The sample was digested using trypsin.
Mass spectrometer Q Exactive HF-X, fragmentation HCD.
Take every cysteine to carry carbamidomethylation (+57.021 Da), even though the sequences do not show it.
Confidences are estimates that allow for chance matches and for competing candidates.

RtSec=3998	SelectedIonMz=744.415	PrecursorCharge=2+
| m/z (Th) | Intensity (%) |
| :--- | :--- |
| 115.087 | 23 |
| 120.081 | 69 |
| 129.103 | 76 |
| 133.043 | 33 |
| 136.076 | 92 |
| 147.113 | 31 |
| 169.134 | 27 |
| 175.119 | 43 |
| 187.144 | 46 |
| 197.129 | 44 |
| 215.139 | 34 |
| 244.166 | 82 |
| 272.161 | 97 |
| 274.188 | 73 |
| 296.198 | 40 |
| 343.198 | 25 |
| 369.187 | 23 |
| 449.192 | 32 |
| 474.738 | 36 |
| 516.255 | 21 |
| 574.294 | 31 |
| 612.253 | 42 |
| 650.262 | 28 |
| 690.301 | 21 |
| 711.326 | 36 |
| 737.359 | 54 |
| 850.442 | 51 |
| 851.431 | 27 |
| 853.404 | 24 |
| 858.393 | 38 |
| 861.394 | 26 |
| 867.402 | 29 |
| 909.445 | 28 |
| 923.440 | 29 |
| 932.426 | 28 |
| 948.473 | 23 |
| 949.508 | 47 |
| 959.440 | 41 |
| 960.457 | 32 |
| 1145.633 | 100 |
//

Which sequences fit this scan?
TGIAPVVIYGGADVR - almost certain, 98%

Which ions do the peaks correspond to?
y1 at 175.119 | y2 at 274.188 | y6 at 574.294 | y7 at 737.359 | y7++ at 369.187 | y8 at 850.442 | y9 at 949.508 | y11 at 1145.633 | b3 at 272.161 | b4 at 343.198 | a3 at 244.166 | int(PV-CO) at 169.134 | int(PV) at 197.129 | int(PVV) at 296.198 | Y immonium at 136.076